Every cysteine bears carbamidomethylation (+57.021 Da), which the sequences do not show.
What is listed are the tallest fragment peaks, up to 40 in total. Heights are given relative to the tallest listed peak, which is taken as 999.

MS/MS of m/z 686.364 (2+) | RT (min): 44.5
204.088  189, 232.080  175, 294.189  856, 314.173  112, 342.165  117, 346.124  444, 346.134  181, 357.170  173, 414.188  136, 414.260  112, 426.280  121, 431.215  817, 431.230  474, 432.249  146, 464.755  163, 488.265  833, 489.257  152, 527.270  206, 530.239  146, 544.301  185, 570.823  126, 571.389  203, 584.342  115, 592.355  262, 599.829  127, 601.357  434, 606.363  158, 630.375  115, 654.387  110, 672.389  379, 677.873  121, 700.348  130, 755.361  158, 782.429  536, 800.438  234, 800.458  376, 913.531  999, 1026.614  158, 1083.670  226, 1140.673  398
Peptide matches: {"CAGGIIQAIGHFK": "very strong"}
PTMs: only the fixed ones; Monoisotopic mass: 1370.7129 Da; Bond coverage: 8 of 12; Observed mass: 1370.713 Da; Order not fixed by the main ion series: G10-K13
Peak annotations:
  232.080 b2
  346.124 b4
  488.265 y4
  570.823 y11++
  601.357 y5
  606.363 y12++
  672.389 y6
  700.348 b7
  800.438 y7
  913.531 y8
  1026.614 y9
  1140.673 y11

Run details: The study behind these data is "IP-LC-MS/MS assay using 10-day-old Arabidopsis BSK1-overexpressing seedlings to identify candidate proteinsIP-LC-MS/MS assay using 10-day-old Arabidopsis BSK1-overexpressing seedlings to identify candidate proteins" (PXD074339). Sample species: Arabidopsis thaliana. Digestion was done with trypsin. Peptides were fragmented with CID and the spectra were recorded on timsTOF Pro.